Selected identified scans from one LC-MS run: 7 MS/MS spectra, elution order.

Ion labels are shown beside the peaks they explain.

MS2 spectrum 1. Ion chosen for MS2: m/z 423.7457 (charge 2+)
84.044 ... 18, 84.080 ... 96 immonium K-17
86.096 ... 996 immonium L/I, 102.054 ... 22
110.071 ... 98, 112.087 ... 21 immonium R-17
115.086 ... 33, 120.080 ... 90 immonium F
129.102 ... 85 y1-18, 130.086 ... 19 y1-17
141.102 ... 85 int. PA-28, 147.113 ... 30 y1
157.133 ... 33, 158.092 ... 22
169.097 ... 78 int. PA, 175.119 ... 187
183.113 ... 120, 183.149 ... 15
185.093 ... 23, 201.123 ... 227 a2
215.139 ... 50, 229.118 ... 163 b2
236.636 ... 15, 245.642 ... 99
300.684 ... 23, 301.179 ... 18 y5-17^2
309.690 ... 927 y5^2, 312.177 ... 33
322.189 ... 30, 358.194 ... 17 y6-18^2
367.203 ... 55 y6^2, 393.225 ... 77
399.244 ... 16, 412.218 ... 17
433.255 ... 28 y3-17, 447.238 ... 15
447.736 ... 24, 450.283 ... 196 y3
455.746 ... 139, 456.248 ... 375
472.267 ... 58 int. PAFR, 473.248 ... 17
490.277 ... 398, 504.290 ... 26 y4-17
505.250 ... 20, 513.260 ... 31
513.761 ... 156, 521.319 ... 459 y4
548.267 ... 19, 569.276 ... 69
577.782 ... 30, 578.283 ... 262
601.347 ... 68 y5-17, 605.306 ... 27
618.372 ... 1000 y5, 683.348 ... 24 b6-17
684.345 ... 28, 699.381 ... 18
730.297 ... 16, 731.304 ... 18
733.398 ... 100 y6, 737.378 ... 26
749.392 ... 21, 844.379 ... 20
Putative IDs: {"IDPAFRK": 0.99}
Modified residues: none | Explained intensity: 65% | Protein: Elongation factor 1-gamma, putative (TGME49_300140, A0A125YG45)

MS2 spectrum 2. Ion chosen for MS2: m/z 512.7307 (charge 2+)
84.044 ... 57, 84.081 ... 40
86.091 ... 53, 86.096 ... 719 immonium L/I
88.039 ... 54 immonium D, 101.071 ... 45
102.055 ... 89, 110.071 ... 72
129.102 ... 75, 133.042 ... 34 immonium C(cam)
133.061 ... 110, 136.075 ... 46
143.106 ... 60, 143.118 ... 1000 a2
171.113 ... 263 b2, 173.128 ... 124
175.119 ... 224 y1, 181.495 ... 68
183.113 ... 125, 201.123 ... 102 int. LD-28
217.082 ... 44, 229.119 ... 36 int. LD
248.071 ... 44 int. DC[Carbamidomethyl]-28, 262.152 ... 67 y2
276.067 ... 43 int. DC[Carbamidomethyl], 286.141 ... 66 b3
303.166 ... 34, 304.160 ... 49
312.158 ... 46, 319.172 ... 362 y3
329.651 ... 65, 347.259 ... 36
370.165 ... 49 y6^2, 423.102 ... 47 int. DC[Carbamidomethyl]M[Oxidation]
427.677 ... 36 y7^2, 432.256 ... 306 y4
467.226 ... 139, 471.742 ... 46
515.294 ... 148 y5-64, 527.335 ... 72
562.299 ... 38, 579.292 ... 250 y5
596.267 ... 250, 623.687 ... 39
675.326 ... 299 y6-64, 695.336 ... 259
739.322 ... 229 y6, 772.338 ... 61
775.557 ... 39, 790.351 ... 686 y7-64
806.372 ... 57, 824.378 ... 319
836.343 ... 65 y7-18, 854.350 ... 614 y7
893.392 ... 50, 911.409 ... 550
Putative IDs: {"GLDC[Carbamidomethyl]M[Oxidation]LGSR": 0.99}
Modified residues: carbamidomethylation on C4 and oxidation on M5 | Explained intensity: 65% | Protein: Dense granule protein GRA12 (GRA12, S8GHD8)

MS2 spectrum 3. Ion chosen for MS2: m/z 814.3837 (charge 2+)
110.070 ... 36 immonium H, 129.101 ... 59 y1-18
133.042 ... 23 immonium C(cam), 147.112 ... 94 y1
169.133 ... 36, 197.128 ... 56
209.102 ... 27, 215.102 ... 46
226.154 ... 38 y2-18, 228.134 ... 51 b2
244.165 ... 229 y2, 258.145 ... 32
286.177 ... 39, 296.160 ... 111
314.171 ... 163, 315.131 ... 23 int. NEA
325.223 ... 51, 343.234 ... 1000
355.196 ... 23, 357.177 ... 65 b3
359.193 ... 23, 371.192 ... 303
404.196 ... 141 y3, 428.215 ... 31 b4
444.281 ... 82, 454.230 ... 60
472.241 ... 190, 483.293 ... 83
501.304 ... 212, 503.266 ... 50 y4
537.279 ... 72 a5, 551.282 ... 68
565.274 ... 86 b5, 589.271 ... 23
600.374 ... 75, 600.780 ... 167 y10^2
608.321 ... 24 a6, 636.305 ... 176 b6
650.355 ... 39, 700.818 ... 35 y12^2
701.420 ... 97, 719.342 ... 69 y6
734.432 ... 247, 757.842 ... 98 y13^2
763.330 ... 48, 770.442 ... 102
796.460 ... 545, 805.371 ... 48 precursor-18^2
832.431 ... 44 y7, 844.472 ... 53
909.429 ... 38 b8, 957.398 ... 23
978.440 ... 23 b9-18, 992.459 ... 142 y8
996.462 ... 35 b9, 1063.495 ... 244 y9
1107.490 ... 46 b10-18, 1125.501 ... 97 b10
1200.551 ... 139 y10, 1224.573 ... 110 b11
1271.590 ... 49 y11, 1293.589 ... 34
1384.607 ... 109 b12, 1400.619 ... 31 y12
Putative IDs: {"INEAHAC[Carbamidomethyl]LSEVC[Carbamidomethyl]PK": 0.99}
Modified residues: carbamidomethylation on C7 and carbamidomethylation on C12 | Explained intensity: 41% | Protein: Eukaryotic translation initiation factor 3 subunit C (TGME49_294620, S8GL66)

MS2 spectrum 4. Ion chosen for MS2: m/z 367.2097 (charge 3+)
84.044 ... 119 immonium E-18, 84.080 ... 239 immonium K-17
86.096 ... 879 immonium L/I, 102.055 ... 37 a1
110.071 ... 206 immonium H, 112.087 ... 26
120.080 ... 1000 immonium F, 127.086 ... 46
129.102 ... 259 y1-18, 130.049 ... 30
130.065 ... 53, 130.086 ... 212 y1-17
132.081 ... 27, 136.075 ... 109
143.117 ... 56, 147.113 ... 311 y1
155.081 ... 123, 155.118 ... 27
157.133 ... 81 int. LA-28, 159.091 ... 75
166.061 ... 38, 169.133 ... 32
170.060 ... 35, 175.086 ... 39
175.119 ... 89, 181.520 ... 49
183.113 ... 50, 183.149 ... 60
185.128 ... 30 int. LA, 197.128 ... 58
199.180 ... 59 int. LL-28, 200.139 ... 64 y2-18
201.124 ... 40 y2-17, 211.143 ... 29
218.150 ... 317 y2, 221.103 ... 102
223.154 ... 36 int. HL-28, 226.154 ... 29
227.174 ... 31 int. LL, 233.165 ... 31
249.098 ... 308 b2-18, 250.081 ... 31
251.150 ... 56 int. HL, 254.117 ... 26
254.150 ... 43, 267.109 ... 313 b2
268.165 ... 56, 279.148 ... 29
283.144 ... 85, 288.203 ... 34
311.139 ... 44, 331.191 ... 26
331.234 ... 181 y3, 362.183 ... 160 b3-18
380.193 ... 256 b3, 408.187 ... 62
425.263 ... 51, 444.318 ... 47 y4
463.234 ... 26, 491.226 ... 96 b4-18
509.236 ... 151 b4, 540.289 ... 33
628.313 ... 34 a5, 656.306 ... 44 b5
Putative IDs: {"EHLEFLLAK": 0.99}
Modified residues: none | Explained intensity: 76% | Protein: Uncharacterized protein (TGME49_216210, S8ETA5)

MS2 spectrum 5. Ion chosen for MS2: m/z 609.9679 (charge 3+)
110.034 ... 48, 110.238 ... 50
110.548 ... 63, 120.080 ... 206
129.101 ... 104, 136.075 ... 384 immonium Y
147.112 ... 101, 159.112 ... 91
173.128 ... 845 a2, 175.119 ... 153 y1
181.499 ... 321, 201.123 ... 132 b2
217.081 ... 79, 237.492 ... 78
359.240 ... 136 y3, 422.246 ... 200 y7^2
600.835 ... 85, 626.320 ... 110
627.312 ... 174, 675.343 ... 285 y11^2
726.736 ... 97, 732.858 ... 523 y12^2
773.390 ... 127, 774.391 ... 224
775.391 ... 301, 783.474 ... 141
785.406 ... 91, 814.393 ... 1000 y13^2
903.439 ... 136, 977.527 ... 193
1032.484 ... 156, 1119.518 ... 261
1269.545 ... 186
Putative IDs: {"SLYDEVYDRNVDAIR": 0.90}
Modified residues: none | Explained intensity: 52% | Protein: Eukaryotic translation initiation factor 3 subunit L (TGME49_273460, A0A125YVE4)

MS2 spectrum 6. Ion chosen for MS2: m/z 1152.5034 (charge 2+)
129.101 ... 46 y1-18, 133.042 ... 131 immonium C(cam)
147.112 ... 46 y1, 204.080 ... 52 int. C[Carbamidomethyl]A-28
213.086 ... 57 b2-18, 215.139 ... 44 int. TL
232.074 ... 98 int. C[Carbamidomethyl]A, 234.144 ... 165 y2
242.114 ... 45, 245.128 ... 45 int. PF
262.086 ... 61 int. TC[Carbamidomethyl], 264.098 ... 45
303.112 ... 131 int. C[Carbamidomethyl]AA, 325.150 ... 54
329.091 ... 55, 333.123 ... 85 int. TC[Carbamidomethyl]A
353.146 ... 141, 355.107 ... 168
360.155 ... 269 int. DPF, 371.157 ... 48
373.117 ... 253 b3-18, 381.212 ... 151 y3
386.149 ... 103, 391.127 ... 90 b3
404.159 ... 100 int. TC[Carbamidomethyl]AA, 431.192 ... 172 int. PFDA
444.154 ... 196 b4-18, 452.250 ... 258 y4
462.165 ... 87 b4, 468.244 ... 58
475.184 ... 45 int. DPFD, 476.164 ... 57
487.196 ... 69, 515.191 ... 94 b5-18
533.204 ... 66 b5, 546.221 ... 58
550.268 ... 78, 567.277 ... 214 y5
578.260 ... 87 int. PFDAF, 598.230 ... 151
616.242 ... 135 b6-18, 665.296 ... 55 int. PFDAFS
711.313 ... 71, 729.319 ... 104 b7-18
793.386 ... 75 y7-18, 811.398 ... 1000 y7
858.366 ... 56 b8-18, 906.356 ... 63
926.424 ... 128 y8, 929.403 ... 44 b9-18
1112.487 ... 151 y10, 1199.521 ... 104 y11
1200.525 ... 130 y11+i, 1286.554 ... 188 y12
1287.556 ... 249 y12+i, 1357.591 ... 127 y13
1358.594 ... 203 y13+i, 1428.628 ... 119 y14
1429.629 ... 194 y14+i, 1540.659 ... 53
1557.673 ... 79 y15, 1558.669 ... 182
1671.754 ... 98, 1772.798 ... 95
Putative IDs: {"ETC[Carbamidomethyl]AATLEAASSGEDPFDAFSK": 0.99}
Modified residues: carbamidomethylation on C3 | Explained intensity: 79% | Protein: Anonymous antigen-1, putative (TGME49_312630, S8ERI9)

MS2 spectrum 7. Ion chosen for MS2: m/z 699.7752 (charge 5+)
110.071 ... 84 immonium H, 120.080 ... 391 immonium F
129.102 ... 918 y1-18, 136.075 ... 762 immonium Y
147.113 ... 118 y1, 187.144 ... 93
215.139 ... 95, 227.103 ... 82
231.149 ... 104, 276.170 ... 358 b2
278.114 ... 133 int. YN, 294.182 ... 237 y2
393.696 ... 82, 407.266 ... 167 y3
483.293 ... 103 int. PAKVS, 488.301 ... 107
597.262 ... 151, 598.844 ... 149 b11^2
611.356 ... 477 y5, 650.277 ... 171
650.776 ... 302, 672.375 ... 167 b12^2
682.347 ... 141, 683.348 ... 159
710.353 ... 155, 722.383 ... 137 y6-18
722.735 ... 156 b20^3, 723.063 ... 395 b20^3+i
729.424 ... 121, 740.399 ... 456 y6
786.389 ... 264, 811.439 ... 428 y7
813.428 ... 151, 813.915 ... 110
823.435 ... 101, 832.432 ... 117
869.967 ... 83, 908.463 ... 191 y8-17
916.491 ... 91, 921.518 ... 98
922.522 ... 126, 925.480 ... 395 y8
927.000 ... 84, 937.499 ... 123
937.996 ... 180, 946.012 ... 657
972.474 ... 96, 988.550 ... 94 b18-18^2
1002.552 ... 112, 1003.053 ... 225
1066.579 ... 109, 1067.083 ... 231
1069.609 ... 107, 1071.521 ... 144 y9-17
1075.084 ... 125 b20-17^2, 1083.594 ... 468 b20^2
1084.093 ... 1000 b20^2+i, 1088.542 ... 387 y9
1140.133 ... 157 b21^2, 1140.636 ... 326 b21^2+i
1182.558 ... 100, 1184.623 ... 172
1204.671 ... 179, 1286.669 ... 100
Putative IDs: {"FKPAKVSPNINFLISHTVGDIQYNAEGFLFK": 0.90}
Modified residues: none | Explained intensity: 62% | Protein: Myosin-A (O00934)

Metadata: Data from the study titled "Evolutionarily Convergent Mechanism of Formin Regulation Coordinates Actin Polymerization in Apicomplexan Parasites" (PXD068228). The sample comes from Toxoplasma gondii ME49. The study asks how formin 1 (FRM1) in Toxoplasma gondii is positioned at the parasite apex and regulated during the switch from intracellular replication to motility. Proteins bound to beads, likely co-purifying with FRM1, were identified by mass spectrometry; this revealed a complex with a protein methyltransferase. Sample details: strain: ME49; extract: in-gel tryptic digest. The sample was digested using trypsin. MS instrument: Orbitrap Eclipse.